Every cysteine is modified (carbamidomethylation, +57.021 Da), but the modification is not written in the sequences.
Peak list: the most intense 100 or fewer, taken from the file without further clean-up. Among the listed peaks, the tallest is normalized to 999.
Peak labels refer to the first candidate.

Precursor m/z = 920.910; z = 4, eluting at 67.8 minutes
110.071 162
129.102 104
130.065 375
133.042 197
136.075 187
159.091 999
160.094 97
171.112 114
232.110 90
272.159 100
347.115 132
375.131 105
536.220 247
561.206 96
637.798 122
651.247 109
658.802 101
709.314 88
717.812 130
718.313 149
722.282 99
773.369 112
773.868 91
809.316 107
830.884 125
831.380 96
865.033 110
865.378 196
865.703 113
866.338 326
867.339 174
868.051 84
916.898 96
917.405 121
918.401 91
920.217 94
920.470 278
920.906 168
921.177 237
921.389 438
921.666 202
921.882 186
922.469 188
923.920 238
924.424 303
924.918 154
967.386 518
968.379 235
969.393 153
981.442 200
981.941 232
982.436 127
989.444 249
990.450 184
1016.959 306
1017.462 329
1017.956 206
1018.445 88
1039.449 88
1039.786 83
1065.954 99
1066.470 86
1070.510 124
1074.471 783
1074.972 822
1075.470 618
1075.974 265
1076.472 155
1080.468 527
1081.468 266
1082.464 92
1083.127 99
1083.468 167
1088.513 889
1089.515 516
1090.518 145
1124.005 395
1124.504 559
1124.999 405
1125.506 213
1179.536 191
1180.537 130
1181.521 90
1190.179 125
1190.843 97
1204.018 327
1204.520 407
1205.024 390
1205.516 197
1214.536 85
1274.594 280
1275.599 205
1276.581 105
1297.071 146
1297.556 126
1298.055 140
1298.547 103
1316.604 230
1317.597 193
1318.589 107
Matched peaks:
536.22,y4
651.25,y5
722.28,y6
809.32,y7
866.34,y8
967.39,y9
1080.47,y10
1179.54,y11
1316.60,y12
658.80,y12++
773.37,y14++
830.88,y15++
923.92,y16++
981.44,y17++
1016.96,y18++
1074.47,y19++
1124.01,y20++
1204.02,y21++
1297.07,y22++
865.03,y22+++
171.11,b2
272.16,b3
989.44,b10
1088.51,b11
1274.59,b12
637.80,b12++
717.81,b13++
1065.95,y19-NH3++
1070.51,b11-H2O
920.91,precursor++++
347.12,int WC
375.13,int CVD
561.21,int WCVD
110.07,imm H
133.04,imm C(cam)
136.08,imm Y
159.09,imm W
160.09,imm W isotope
718.31,b13++ isotope
773.87,y14++ isotope
831.38,y15++ isotope
867.34,y8 isotope
924.42,y16++ isotope
924.92,y16++ 2nd isotope
981.94,y17++ isotope
982.44,y17++ 2nd isotope
990.45,b10 isotope
1017.46,y18++ isotope
1017.96,y18++ 2nd isotope
1074.97,y19++ isotope
1075.47,y19++ 2nd isotope
1075.97,y19++ 3rd isotope
1081.47,y10 isotope
1082.46,y10 2nd isotope
1089.52,b11 isotope
1090.52,b11 2nd isotope
1124.50,y20++ isotope
1125.00,y20++ 2nd isotope
1125.51,y20++ 3rd isotope
1180.54,y11 isotope
1204.52,y21++ isotope
1205.02,y21++ 2nd isotope
1205.52,y21++ 3rd isotope
1275.60,b12 isotope
1317.60,y12 isotope
1318.59,y12 2nd isotope
Matches: {"LGTYMGHTGAVWCVDADWDTKHVLTGSADNSCR": "99%"}
Modified residues: only the fixed ones
Molecular formula: C156H234N46O52S3
Explained intensity: 77%
Backbone bonds with an ion: 21 of 32
Order taken from the database: L1-G2, Y4-A10, T20-K21, N30-R33

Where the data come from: The origin of the sample is Homo sapiens. The sample: extract: whole proteome; method: triplex SILAC (light/medium/heavy), basic reversed-phase fractionation, Q Exactive; silac mix: light lenalidomide 1 uM, medium lenalidomide 10 uM, heavy DMSO; fraction: 20. Proteins were digested with trypsin. Ion dissociation was performed by HCD.